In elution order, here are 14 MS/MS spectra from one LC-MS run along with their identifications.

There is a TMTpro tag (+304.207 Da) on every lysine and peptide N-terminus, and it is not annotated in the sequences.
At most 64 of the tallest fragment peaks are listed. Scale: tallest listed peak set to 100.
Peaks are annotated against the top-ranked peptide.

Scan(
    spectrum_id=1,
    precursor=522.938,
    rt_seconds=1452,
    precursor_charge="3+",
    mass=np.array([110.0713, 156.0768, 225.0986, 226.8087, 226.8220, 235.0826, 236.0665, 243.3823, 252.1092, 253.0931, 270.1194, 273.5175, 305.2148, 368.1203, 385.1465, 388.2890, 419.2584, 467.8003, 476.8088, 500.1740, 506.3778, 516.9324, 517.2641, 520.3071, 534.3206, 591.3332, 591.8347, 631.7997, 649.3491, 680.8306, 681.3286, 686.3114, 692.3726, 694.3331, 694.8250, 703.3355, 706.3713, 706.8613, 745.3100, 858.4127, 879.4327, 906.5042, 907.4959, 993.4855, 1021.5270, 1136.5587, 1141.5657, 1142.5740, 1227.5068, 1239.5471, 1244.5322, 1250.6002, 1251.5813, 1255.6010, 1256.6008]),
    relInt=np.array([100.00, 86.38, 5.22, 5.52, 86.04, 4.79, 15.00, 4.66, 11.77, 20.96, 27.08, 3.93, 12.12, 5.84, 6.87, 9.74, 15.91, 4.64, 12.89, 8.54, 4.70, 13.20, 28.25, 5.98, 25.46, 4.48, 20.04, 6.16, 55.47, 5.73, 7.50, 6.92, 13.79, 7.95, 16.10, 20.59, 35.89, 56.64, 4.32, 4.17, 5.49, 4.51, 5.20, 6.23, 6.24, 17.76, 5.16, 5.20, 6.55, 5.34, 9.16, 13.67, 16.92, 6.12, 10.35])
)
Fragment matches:
ion	m/z
y1	156.08
y2	270.12
y3	385.15
y4	500.17
b1	419.26
b2	520.31
b3++	476.81
b4++	534.32
b5++	591.83
b6++	649.35
b7++	706.37
y2-H2O	252.11
y2-NH3	253.09
y3-NH3	368.12
b3-H2O++	467.80
precursor-H2O+++	516.93
precursor-NH3+++	517.26
H immonium	110.07
intact tag	305.21
Candidate: NTKDDDNH (0.99)
Cleavages seen: 7 of 7

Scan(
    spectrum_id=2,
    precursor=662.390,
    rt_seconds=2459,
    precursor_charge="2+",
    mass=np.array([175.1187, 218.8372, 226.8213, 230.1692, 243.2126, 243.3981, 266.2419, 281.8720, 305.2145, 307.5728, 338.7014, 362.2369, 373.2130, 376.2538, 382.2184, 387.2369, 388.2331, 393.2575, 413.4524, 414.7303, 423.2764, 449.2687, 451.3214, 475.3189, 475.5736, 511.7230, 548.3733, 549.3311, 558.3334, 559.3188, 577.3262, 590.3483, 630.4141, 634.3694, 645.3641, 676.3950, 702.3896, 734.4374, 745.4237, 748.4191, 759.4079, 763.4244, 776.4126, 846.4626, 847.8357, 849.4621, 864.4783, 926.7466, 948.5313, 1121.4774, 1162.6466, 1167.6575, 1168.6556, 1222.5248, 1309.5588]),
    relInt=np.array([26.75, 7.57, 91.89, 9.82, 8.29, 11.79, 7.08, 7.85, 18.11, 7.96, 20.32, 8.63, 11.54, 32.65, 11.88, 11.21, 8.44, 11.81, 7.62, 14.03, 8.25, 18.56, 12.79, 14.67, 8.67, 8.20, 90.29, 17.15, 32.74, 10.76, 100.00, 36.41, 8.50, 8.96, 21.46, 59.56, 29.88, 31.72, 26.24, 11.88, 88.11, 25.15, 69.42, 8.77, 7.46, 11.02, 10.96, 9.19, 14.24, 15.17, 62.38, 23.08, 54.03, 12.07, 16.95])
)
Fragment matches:
ion	m/z
y1	451.32
y2	548.37
y4	734.44
y5	849.46
y6	948.53
b1	376.25
b2	475.32
b3	590.35
b5	776.41
a5	748.42
intact tag	305.21
Candidate: AVDGEPK (0.98)
Cleavages seen: 5 of 6

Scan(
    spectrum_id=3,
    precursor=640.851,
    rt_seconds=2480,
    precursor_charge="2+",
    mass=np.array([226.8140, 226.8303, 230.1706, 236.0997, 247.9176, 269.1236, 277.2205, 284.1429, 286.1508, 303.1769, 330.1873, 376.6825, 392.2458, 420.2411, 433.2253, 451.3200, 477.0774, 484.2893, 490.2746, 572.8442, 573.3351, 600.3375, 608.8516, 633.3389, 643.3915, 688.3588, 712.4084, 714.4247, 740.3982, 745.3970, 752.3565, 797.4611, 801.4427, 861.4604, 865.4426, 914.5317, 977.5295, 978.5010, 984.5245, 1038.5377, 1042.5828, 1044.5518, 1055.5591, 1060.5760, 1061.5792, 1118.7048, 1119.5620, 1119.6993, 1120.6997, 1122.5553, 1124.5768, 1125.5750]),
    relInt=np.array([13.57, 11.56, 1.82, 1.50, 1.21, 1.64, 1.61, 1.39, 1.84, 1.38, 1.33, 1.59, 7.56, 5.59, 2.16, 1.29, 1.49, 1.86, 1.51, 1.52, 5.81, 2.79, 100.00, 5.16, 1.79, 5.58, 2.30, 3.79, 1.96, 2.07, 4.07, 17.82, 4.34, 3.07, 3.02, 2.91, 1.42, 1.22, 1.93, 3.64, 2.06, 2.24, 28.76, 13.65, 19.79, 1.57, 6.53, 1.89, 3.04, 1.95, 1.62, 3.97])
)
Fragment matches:
ion	m/z
y2	303.18
y5	643.39
y6	714.42
y7	861.46
b1	420.24
b4	752.36
b5	865.44
y2-NH3	286.15
y7-CH4SO	797.46
b4-CH4SO	688.36
b5-CH4SO	801.44
b6-CH4SO	914.53
b7-CH4SO	1042.58
a1	392.25
precursor-CH4SO++	608.85
Candidate: DM[+15.9949]ANIIQR (0.90)
Cleavages seen: 6 of 7

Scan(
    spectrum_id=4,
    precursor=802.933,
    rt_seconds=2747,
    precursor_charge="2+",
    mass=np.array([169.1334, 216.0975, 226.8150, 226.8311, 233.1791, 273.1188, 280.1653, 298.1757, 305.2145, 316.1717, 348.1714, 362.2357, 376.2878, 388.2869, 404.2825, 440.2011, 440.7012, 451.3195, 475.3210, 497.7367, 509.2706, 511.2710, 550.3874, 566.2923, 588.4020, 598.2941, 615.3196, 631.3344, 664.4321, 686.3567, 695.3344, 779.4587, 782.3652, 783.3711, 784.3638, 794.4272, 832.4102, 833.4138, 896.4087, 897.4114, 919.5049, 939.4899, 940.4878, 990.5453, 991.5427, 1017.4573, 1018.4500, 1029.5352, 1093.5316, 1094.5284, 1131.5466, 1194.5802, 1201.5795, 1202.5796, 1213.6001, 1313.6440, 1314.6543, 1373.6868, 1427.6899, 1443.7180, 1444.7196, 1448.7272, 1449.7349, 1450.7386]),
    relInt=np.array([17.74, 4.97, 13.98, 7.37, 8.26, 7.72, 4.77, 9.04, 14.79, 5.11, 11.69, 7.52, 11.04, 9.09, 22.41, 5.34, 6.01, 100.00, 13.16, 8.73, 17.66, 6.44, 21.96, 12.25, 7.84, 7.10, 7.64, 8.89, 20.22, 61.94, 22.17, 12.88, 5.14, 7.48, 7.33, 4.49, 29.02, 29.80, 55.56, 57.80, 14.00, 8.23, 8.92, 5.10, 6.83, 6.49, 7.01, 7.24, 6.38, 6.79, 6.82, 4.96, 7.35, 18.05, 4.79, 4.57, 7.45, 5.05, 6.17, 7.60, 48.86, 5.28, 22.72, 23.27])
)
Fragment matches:
ion	m/z
y5	615.32
y6	686.36
y9	1017.46
y11	1201.58
b1	404.28
b2	475.32
b3	588.40
b6	919.50
b7	990.55
y5-NH3	598.29
y7-H2O	783.37
y7-NH3	784.36
a1	376.29
intact tag	305.21
Candidate: VAITDDAPSQQR (0.90)
Cleavages seen: 5 of 11

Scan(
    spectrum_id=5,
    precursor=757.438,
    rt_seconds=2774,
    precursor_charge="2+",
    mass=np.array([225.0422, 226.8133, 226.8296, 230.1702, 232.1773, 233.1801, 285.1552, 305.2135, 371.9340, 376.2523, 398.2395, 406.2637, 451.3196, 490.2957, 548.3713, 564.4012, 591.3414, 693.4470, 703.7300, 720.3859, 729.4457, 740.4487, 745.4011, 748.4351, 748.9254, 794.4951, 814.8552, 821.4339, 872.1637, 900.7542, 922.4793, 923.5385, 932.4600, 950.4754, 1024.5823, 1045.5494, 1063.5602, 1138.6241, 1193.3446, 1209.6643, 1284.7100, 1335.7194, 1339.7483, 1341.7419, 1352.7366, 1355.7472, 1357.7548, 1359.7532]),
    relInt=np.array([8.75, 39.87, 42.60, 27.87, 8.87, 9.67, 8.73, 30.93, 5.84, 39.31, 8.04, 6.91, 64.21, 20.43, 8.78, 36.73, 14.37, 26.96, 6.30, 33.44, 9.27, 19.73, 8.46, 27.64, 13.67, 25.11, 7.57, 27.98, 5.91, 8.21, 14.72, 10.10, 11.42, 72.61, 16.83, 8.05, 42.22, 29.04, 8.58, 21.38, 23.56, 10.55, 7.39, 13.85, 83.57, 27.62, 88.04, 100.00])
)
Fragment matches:
ion	m/z
y1	451.32
y2	564.40
y3	693.45
y4	794.50
y5	923.54
y6	1024.58
y7	1138.62
b1	376.25
b2	490.30
b3	591.34
b4	720.39
b5	821.43
b6	950.48
b7	1063.56
b6-H2O	932.46
b7-H2O	1045.55
a6	922.48
precursor-H2O++	748.44
precursor-NH3++	748.93
intact tag	305.21
Candidate: ANTETELK (0.99)
Cleavages seen: 7 of 7

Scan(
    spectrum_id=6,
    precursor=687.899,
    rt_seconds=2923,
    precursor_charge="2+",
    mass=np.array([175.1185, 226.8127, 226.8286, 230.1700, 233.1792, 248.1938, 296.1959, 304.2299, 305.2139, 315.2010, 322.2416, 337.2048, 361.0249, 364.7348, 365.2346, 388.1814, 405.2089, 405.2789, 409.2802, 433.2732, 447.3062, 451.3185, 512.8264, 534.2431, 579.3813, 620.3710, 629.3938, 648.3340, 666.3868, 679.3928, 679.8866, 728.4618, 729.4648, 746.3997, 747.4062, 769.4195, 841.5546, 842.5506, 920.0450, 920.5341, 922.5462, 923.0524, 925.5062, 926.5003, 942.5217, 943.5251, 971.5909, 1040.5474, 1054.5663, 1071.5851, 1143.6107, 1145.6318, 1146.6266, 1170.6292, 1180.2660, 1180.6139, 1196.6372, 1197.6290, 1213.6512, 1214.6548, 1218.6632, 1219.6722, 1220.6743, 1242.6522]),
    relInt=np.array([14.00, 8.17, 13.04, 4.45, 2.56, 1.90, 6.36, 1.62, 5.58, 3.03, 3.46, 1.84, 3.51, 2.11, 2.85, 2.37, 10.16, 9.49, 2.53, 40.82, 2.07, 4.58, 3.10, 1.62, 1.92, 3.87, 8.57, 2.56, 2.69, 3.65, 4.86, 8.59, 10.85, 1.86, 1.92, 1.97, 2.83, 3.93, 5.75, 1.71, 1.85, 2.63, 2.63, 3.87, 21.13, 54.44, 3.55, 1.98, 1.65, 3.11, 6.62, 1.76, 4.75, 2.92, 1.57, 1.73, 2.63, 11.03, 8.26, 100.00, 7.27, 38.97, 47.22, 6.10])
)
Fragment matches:
ion	m/z
y1	175.12
y3	405.21
y6	746.40
y8	942.52
b1	433.27
b3	629.39
b4	728.46
b5	841.55
y3-NH3	388.18
y8-NH3	925.51
a1	405.28
int PVV	296.20
int PVVI	409.28
intact tag	305.21
Candidate: QPVVIETER (0.99)
Cleavages seen: 6 of 8

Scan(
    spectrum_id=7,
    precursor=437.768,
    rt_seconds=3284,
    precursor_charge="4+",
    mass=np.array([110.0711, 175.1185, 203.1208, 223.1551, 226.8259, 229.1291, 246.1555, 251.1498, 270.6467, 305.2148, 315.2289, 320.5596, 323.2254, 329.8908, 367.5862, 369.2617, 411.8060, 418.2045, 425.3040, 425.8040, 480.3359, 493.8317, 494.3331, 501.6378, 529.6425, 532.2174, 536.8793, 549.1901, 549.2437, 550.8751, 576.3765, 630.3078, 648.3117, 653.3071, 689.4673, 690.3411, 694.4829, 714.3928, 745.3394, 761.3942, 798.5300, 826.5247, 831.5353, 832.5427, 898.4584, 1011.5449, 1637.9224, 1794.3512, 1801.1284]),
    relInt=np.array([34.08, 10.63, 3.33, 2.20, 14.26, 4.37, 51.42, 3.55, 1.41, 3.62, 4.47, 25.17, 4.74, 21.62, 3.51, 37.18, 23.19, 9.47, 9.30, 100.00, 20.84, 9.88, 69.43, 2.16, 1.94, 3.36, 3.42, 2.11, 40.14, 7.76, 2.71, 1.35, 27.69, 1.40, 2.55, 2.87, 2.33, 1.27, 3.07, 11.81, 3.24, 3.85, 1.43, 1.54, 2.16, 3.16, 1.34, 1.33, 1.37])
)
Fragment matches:
ion	m/z
y1	175.12
y2	246.16
y4	418.20
y5	549.24
y6	648.31
y7	761.39
y8	898.46
y9	1011.54
b1++	369.26
b2++	425.80
b3++	494.33
b3+++	329.89
b4++	550.88
b4+++	367.59
b8+++	501.64
y2-NH3	229.13
y5-NH3	532.22
y6-H2O	630.31
int IH-CO	223.16
int IH	251.15
H immonium	110.07
intact tag	305.21
Candidate: KIHLVMGDAR (0.99)
Cleavages seen: 8 of 9

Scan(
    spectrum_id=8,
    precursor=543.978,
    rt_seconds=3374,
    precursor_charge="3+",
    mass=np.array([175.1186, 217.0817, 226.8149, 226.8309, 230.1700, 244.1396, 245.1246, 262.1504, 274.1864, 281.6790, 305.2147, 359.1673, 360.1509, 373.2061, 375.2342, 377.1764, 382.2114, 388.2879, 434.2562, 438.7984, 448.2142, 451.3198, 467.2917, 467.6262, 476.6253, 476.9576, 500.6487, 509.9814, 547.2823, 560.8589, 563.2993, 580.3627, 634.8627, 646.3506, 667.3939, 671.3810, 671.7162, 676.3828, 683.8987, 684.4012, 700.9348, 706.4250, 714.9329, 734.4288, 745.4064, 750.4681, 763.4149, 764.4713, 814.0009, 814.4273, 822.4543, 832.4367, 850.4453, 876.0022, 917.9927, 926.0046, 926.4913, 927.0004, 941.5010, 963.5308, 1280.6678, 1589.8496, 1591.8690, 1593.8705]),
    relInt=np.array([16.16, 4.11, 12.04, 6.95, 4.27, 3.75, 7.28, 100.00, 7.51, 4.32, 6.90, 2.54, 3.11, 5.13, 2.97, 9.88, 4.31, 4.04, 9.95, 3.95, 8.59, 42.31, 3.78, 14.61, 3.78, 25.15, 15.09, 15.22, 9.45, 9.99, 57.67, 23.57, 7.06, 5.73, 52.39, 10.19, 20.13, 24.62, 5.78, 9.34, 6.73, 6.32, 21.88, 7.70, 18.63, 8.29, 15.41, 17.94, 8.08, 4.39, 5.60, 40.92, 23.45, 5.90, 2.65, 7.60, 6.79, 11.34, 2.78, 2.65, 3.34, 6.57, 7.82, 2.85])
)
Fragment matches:
ion	m/z
y1	451.32
y2	580.36
y3	667.39
b1	434.26
b2	563.30
b3	676.38
b4	763.41
b5	850.45
b6	963.53
y2-H2O++	281.68
b4-H2O	745.41
b5-H2O	832.44
a5	822.45
intact tag	305.21
Candidate: EELSSISEK (0.99)
Cleavages seen: 8 of 8

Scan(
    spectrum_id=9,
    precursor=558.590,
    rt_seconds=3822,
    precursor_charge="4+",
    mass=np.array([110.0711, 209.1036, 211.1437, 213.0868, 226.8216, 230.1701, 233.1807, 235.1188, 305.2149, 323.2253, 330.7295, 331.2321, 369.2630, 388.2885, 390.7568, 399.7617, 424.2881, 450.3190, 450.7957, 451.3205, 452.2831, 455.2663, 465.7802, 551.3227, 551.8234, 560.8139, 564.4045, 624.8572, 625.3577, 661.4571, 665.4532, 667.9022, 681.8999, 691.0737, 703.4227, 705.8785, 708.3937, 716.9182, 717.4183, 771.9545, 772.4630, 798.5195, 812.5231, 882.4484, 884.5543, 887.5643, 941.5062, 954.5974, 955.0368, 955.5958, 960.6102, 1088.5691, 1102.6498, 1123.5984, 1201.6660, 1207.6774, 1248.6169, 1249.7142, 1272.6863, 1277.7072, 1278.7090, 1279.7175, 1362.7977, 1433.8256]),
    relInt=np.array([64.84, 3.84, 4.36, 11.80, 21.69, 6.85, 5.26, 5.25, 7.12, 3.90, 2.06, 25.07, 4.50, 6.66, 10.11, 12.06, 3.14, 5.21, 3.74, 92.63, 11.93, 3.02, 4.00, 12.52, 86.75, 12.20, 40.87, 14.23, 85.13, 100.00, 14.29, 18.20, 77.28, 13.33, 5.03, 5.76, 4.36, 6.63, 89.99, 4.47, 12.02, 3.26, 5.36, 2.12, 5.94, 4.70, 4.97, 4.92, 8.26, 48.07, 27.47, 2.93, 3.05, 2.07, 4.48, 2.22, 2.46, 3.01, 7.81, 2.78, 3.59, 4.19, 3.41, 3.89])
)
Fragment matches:
ion	m/z
y1	451.32
y2	564.40
y3	661.46
y3++	331.23
y4	798.52
y4++	399.76
b1++	369.26
b2++	450.80
b4	1102.65
b4++	551.82
b5	1249.71
b5++	625.36
b6	1362.80
b6++	681.90
b7	1433.83
b7++	717.42
int AH	209.10
int PI	211.14
int HP	235.12
H immonium	110.07
intact tag	305.21
Candidate: KYSDFIAHPIK (0.99)
Cleavages seen: 9 of 10

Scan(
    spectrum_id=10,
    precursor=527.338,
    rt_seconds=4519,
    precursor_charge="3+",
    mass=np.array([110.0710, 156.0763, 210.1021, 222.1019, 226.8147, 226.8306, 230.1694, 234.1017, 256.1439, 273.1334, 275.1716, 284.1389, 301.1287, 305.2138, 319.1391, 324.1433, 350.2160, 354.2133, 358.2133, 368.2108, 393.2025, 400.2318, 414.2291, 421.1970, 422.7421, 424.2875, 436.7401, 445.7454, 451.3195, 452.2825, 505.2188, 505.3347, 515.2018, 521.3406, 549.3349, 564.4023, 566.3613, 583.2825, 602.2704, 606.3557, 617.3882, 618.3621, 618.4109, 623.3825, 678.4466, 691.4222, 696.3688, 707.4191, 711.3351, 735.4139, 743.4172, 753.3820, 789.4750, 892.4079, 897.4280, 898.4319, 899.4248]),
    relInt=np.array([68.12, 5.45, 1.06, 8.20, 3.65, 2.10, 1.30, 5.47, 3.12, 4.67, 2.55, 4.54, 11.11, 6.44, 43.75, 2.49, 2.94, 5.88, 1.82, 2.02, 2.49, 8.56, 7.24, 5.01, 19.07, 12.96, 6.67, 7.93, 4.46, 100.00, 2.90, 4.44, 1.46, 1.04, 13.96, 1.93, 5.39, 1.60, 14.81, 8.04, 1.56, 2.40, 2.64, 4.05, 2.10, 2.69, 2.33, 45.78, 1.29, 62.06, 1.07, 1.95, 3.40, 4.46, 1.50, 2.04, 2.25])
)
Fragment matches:
ion	m/z
y1	451.32
y2	564.40
y3	678.45
b2	505.33
b3	618.41
b5	789.48
precursor-H2O+++	521.34
intact tag	305.21
Candidate: TVLNGLNLK (0.90)
Cleavages seen: 6 of 8

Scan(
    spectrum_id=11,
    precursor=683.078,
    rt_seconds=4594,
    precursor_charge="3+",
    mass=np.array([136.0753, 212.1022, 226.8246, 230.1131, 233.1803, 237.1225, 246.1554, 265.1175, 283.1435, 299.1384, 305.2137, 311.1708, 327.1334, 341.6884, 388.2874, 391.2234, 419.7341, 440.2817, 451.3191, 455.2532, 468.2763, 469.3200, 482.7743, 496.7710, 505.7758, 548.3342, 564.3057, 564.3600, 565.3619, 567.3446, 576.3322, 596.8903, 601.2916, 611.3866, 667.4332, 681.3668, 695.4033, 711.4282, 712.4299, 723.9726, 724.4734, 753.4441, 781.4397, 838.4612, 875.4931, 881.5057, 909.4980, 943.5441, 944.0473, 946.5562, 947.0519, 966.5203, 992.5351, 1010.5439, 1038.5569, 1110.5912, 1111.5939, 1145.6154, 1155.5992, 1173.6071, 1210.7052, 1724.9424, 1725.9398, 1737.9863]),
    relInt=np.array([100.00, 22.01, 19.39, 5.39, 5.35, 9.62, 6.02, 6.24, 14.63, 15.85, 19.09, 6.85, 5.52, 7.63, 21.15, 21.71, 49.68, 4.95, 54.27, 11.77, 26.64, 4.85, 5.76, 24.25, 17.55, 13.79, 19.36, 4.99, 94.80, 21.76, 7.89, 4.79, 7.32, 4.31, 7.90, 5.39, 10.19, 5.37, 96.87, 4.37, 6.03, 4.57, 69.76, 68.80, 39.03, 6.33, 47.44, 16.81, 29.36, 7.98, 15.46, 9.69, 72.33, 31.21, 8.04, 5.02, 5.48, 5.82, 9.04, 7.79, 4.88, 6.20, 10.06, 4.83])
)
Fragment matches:
ion	m/z
y2	246.16
y5	601.29
y9	1110.59
b3++	469.32
b6++	667.43
b7++	723.97
intact tag	305.21
b7++ isotope	724.47
y9 isotope	1111.59
Candidate: IKSPWLLPEEAR (0.90)
Cleavages seen: 4 of 11
Probably mixed in: YVDVGATYYFNK, charge 3, m/z 683.37; its peaks: y1 451.32, y2 565.36, b2 567.34, y3 712.43, b4 781.44, b5 838.46, y4 875.49, b6 909.50, b7 1010.54, y5 1038.56, b8 1173.61

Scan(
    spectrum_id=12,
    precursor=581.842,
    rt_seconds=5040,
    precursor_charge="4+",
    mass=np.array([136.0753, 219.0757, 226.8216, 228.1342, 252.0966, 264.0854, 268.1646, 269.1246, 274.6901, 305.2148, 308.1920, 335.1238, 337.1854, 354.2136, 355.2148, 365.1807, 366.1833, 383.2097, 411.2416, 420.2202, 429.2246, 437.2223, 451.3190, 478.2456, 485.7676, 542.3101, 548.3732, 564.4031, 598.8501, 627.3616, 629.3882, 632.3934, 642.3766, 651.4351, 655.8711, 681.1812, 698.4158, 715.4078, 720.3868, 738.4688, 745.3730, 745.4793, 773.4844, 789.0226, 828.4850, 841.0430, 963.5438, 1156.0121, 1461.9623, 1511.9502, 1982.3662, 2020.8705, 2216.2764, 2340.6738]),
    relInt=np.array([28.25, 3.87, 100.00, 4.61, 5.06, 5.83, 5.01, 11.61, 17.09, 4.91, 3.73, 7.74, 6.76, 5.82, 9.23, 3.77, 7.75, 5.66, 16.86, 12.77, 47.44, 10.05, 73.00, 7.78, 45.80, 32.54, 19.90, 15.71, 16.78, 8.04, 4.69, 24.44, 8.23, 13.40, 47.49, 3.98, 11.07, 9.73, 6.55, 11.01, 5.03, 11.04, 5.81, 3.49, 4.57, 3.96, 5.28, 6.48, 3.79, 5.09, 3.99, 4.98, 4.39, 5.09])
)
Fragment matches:
ion	m/z
y1	451.32
y2	564.40
y3	651.44
y4	738.47
b4	720.39
b5++	429.22
b6++	485.77
b7++	542.31
b8++	598.85
b9++	627.36
b10++	655.87
b5-H2O++	420.22
int LGG	228.13
Y immonium	136.08
intact tag	305.21
Candidate: NVDSHLLLGGLYSSLK (0.99)
Cleavages seen: 11 of 15

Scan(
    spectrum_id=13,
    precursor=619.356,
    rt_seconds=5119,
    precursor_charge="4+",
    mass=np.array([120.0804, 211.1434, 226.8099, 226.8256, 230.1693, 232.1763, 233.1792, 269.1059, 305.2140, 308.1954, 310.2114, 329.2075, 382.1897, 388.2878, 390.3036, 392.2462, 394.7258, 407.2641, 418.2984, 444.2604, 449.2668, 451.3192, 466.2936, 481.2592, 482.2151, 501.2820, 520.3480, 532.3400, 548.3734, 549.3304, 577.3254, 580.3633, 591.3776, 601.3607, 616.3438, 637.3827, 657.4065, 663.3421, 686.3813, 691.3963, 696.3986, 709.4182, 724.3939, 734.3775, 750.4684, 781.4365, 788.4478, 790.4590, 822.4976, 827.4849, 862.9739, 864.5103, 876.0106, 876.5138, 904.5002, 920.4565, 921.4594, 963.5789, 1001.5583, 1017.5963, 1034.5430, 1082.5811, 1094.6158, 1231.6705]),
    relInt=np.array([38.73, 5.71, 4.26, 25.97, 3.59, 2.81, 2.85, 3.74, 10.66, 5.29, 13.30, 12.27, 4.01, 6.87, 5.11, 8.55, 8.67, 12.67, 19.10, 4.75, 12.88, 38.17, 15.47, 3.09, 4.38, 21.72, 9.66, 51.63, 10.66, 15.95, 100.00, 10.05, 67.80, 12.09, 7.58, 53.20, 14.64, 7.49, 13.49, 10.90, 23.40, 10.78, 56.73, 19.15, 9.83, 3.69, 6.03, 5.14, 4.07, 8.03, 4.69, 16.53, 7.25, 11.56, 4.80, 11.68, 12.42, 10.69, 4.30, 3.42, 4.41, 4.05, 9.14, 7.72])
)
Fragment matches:
ion	m/z
y1	451.32
y2	580.36
y3	637.38
y4	750.47
y5	864.51
y6	963.58
y7	1094.62
y8	1231.67
y8++	616.34
y12++	827.48
y13++	876.01
b1	392.25
b2	449.27
b3	577.33
b4	724.39
b13++	862.97
a3	549.33
a4	696.40
int PI	211.14
int HM	269.11
int PPI	308.20
int PIV	310.21
int IHM	382.19
int PPIV	407.26
int VIHM	481.26
int HMVN	482.22
int PPIVI	520.35
int PPIVIH	657.41
int PIVIHM	691.40
F immonium	120.08
intact tag	305.21
y13++ isotope	876.51
Candidate: SGQFPPIVIHMVNIGEK (0.99)
Cleavages seen: 13 of 16

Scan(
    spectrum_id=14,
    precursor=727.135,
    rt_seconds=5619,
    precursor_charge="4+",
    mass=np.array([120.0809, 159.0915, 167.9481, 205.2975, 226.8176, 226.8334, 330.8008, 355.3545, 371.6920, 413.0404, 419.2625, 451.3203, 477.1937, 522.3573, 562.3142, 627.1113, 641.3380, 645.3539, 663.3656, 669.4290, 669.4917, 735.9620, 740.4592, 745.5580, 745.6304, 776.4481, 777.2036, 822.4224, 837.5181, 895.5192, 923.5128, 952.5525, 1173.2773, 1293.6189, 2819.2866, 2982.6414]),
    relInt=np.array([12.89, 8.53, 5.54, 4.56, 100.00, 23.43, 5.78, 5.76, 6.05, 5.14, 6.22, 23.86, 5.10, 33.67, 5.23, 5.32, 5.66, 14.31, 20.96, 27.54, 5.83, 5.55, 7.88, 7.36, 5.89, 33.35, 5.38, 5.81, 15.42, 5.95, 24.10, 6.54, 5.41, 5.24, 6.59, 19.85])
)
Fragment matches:
ion	m/z
y1	451.32
y2	522.36
y3	669.43
y4	740.46
y5	837.52
y5++	419.26
b3	562.31
b4	663.37
b5	776.45
b6	923.51
b4-H2O	645.35
a6	895.52
F immonium	120.08
W immonium	159.09
Candidate: EAGTIFWNGPMGIFENPAFAK (0.90)
Cleavages seen: 9 of 20

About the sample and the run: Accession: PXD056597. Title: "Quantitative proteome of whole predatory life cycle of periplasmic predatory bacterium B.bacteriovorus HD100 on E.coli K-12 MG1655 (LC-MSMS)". Sample: Bdellovibrio bacteriovorus HD100. Experimental condition: strain: HD100 and K-12 MG1655; material: cell pellet; genotype: wild type; medium: Ca/HEPES buffer. enzyme=trypsin. Instrument = Orbitrap Fusion Lumos.